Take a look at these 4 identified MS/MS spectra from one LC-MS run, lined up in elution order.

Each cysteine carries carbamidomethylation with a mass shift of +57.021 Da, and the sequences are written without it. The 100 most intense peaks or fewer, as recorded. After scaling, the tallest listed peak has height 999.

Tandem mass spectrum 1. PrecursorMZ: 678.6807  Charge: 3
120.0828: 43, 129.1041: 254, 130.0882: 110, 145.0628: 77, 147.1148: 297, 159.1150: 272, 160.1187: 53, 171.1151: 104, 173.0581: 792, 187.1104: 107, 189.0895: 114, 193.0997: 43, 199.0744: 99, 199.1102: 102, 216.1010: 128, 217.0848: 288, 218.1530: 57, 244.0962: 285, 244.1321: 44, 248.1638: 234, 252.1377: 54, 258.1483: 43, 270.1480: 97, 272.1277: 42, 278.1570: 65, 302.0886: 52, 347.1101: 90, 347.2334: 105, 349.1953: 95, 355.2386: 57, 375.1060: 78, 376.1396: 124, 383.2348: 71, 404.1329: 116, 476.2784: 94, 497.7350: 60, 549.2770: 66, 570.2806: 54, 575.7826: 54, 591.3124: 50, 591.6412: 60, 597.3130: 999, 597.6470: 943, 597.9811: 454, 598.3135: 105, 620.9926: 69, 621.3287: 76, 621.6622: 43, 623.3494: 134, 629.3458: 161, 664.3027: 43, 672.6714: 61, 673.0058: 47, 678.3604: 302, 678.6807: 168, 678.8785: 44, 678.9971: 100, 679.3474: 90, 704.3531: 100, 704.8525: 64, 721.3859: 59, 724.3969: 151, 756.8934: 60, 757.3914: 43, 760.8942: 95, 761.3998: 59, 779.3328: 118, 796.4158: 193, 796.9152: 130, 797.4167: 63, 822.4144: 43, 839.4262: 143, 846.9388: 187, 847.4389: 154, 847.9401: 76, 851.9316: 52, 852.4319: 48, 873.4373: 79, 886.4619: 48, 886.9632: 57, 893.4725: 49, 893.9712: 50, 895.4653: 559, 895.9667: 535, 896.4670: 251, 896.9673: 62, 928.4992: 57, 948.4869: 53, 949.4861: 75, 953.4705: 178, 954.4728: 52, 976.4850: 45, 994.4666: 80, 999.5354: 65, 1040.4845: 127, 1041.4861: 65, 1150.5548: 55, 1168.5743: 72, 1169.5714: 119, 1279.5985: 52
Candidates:
- M[Oxidation]TALRPPTNDEAFEGQIK: probable
Molecular formula: C87H140N24O30S | Intensity explained: 9% | Backbone bonds with an ion: 3 of 17
Identified fragments: Imm-F 120.0828; y1-H2O 129.1041; y1-NH3 130.0882; y1 147.1148; y10++ 575.7826; prec-H2O+++ 672.6714; prec-H2O+++ isotope 673.0058; prec+++ 678.6807; y16++ 893.4725; y16++ isotope 893.9712; y10 1150.5548

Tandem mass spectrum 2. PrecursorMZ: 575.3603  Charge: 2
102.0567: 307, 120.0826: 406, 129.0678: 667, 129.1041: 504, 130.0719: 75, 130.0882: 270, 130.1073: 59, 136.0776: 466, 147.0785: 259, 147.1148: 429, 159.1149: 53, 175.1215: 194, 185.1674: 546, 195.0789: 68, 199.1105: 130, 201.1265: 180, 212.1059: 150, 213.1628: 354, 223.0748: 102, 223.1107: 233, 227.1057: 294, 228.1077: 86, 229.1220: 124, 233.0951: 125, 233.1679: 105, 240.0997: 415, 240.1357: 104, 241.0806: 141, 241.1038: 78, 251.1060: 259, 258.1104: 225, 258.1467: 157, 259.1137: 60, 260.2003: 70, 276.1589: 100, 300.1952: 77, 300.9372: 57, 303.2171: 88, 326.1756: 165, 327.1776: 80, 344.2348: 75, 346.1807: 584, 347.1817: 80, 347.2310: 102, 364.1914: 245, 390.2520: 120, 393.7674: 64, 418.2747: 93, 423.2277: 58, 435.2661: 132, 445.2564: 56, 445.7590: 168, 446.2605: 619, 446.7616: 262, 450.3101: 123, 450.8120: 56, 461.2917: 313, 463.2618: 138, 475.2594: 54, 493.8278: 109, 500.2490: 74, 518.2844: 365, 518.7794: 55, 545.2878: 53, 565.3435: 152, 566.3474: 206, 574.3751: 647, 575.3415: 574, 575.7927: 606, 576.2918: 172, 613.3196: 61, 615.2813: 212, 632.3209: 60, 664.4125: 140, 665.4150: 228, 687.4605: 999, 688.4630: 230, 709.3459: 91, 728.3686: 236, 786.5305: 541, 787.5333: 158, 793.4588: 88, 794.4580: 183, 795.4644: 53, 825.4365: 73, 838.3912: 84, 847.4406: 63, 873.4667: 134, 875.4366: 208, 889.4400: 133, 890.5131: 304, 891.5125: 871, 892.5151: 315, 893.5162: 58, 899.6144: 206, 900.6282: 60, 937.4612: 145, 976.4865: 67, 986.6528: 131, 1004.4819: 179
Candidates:
- YSLVILASKR: probable
- YSLVIIASKR: outside chance
The I/L forms fit the peaks equally well.
Molecular formula: C53H92N14O14 | Intensity explained: 28% | Backbone bonds with an ion: 8 of 9
Identified fragments (best match): Imm-Y 136.0776; y1 175.1215; a2 223.1107; b2-H2O 233.0951; b2 251.1060; SLV internal 300.1952; y2 303.2171; y6++ 344.2348; b3-H2O 346.1807; b3-H2O isotope 347.1817; b3 364.1914; y3 390.2520; y7++ 393.7674; a4 435.2661; b4-H2O 445.2564; y8++ 450.3101; y8++ isotope 450.8120; y4 461.2917; b4 463.2618; y9++ 493.8278; y6 687.4605; y6 isotope 688.4630; y7 786.5305; y7 isotope 787.5333; y8 899.6144; y9 986.6528

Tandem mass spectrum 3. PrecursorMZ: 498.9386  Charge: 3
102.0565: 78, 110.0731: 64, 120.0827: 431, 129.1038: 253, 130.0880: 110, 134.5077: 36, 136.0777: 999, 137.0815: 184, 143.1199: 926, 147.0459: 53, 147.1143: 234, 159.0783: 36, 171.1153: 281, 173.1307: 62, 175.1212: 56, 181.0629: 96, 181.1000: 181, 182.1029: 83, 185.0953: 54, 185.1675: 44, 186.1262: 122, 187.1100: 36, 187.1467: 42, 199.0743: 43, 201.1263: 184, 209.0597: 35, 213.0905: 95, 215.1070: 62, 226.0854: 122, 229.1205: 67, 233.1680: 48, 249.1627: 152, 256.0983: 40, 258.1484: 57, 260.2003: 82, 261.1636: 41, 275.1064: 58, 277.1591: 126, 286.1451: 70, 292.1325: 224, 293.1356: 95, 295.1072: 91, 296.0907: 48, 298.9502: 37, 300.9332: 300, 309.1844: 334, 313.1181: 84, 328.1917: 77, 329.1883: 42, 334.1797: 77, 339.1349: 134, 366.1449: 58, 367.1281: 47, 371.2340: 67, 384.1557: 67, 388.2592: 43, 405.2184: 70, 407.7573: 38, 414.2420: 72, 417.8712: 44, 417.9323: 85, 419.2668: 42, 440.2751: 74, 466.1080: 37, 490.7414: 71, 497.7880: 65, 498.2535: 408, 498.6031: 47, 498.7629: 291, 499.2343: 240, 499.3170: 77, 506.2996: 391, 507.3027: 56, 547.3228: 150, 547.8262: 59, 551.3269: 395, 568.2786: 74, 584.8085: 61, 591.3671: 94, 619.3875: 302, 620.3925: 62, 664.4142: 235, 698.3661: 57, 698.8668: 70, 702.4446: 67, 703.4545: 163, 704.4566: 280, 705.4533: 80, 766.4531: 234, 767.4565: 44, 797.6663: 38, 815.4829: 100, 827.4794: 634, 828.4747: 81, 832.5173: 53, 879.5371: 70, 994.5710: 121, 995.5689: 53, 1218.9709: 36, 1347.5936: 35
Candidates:
- ENSAVDLFISSGKK: secure
Molecular formula: C65H107N17O23 | Intensity explained: 24% | Backbone bonds with an ion: 8 of 13
Identified fragments: a1 102.0565; Imm-F 120.0827; y1-H2O 129.1038; y1-NH3 130.0880; y1 147.1143; b2-H2O 226.0854; SAV internal 258.1484; AVD internal 286.1451; b3-H2O 313.1181; VDL internal 328.1917; b4-H2O 384.1557; y4 419.2668; y8++ 440.2751; y5 506.2996; y5 isotope 507.3027; y10++ 547.3228; y10++ isotope 547.8262; y6 619.3875; y6 isotope 620.3925; y7 766.4531; y7 isotope 767.4565; y8 879.5371; y9 994.5710; y9 isotope 995.5689

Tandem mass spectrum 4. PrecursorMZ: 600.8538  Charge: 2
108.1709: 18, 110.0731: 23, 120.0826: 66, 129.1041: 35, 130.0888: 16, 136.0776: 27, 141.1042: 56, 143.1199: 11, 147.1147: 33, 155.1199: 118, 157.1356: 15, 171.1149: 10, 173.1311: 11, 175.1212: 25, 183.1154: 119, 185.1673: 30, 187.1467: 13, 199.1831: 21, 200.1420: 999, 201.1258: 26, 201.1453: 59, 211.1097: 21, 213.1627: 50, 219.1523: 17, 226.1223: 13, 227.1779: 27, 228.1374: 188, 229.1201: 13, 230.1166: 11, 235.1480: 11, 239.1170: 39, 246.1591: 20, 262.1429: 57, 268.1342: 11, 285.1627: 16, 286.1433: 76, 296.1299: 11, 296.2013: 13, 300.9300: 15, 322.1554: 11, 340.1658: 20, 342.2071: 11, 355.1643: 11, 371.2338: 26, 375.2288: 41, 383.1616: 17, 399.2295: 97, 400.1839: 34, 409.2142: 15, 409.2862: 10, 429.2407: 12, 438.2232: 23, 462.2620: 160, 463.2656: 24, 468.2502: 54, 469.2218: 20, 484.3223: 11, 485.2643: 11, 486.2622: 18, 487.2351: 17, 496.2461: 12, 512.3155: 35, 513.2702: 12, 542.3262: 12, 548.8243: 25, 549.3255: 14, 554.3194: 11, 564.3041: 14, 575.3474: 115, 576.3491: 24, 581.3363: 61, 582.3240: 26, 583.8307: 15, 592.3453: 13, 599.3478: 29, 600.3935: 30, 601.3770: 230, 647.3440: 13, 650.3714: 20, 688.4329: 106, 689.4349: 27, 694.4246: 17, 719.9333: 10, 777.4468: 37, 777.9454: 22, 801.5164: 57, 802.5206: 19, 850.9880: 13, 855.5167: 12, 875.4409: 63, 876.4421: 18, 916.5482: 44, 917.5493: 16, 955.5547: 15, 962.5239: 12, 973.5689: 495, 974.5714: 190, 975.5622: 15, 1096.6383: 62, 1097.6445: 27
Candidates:
- NIGDIIISIDK: secure
Molecular formula: C53H93N13O18 | Intensity explained: 66% | Backbone bonds with an ion: 9 of 10
Identified fragments: y1-H2O 129.1041; y1-NH3 130.0888; IG-CO internal 143.1199; y1 147.1147; IG internal 171.1149; IS-CO internal 173.1311; IS-H2O internal 183.1154; II-CO internal 199.1831; a2 200.1420; IS internal 201.1258; a2 isotope 201.1453; b2-NH3 211.1097; II internal 227.1779; b2 228.1374; DI internal 229.1201; y2 262.1429; b3-NH3 268.1342; b3 285.1627; IGD internal 286.1433; DII internal 342.2071; y3 375.2288; b4-NH3 383.1616; IGDI internal 399.2295; b4 400.1839; ISID internal 429.2407; y4 462.2620; y4 isotope 463.2656; b5-NH3 496.2461; b5 513.2702; y5 575.3474; y5 isotope 576.3491; prec-NH3++ 592.3453; y6 688.4329; y6 isotope 689.4349; y7 801.5164; y7 isotope 802.5206; y8 916.5482; y8 isotope 917.5493; y9-H2O 955.5547; y9 973.5689; y9 isotope 974.5714

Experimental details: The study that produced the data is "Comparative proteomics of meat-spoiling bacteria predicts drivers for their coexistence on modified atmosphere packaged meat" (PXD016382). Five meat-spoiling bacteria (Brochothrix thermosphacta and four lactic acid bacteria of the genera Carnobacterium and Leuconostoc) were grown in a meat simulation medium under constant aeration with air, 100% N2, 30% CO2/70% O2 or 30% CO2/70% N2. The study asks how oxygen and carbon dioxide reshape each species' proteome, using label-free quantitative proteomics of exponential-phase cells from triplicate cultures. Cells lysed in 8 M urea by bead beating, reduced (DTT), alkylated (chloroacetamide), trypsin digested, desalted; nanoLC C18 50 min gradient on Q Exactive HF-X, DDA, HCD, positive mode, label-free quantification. Experimental condition: material: bacterial cells; medium: meat simulation medium; time: exponential growth phase. The peptides come from proteins digested with trypsin. Spectra from Q Exactive HF-X, fragmentation method HCD.